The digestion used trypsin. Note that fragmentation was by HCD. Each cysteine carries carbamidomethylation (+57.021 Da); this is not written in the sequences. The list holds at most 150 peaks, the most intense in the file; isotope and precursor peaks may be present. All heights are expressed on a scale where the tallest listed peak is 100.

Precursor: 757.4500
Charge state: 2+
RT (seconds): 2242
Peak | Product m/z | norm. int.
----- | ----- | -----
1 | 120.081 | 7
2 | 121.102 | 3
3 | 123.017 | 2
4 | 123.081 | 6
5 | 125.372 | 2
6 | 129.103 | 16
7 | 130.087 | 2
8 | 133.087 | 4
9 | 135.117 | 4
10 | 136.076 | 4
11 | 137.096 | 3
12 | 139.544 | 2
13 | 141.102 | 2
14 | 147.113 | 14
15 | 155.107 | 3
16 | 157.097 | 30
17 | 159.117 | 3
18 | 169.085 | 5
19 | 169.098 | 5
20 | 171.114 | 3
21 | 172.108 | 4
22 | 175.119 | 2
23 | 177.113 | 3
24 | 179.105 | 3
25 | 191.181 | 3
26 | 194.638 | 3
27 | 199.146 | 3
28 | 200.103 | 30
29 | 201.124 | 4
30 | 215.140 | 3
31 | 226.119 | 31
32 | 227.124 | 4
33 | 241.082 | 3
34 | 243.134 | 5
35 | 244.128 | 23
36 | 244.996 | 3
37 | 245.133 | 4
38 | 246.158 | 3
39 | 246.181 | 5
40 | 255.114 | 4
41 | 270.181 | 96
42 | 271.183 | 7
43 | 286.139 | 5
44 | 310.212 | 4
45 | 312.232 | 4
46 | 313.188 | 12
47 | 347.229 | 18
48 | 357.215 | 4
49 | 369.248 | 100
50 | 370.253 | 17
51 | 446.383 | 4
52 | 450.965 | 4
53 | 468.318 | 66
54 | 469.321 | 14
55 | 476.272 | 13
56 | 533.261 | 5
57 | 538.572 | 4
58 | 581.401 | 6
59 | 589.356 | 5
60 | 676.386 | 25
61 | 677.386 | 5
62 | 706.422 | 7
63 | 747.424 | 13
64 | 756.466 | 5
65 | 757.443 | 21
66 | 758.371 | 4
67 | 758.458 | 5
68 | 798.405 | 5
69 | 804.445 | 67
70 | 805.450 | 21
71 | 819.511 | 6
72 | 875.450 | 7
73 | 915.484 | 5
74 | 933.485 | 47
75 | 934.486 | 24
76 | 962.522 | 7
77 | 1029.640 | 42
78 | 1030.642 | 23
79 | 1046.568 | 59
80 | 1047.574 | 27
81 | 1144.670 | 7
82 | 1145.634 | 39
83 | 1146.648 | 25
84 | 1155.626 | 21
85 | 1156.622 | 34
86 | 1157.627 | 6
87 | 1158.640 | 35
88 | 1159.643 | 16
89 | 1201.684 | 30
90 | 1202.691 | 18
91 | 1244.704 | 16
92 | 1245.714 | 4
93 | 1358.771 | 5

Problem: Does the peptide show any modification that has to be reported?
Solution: Yes. The peptide carries the following: carbamylation on the N-terminus.

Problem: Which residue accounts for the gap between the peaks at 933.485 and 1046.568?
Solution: Here the gap is 113.083, a match for leucine or isoleucine (L/I) with its residue mass of 113.084.

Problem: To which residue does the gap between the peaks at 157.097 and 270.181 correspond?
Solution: The observed gap, 113.084, agrees with the residue mass of leucine or isoleucine (L/I), 113.084.

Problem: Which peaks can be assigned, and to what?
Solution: 147.113 y1 +K, 246.181 y2 +V, 347.229 y3 +T, 476.272 y4 +E, 589.356 y5 +L, 676.386 y6 +S, 747.424 y7 +A, 804.445 y8 +G, 933.485 y9 +E, 1046.568 y10 +L, 1145.634 y11 +V, 1244.704 y12 +V, 157.097 b1 +(+43.01)-L, 270.181 b2 +I, 369.248 b3 +V, 468.318 b4 +V, 581.401 b5 +L, 130.087 y1-NH3, 915.484 y9-H2O, 129.103 a1, 757.443 precursor^2, 199.146 int(VV), 201.124 int(SL), 215.140 int(LE-CO), 243.134 int(LE), 271.183 b2 isotope, 370.253 b3 isotope, 469.321 b4 isotope, 677.386 y6 isotope, 805.450 y8 isotope, 934.486 y9 isotope, 1047.574 y10 isotope, 1245.714 y12 isotope

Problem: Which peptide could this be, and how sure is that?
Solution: (+43.01)-LIVVLEGASLETVK (0.99)

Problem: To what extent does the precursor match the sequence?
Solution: The theoretical m/z is 757.4454, which gives an error of +6.0 ppm.